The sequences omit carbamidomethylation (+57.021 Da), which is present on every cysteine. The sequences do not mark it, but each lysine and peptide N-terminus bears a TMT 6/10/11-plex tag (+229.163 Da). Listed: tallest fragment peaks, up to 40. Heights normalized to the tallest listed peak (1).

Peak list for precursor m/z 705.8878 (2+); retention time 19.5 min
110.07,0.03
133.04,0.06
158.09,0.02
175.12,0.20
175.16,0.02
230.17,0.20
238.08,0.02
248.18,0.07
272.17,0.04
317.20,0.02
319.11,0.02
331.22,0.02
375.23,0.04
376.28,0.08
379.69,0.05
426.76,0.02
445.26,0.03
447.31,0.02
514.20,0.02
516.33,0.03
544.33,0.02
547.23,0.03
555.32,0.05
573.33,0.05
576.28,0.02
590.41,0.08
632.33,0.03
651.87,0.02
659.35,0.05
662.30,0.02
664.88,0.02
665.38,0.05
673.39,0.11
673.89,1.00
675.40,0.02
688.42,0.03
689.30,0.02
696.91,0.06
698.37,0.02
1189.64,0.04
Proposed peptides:
1. SQVDSM[Oxidation]AAK | high
PTMs: oxidation on M6
Error: +1.4 ppm
Bonds covered: 7 of 8
Neutral mass: 1409.761 Da
Fragment matches: whole tag = 230.17; b1 = 317.20; y1 = 376.28; b2 = 445.26; y2 = 447.31; a3 = 516.33; b3 = 544.33; b4 = 659.35; y4 = 665.38; precursor-64^2 = 673.89; y5-64 = 688.42

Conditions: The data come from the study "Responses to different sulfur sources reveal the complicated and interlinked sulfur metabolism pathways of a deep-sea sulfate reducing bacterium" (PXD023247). The sample under study is from Oceanidesulfovibrio marinus. Recorded for this sample: run type: fraction series; strain: CS1; material: cells. Cleaved with trypsin. Measured on Q Exactive Plus (HCD).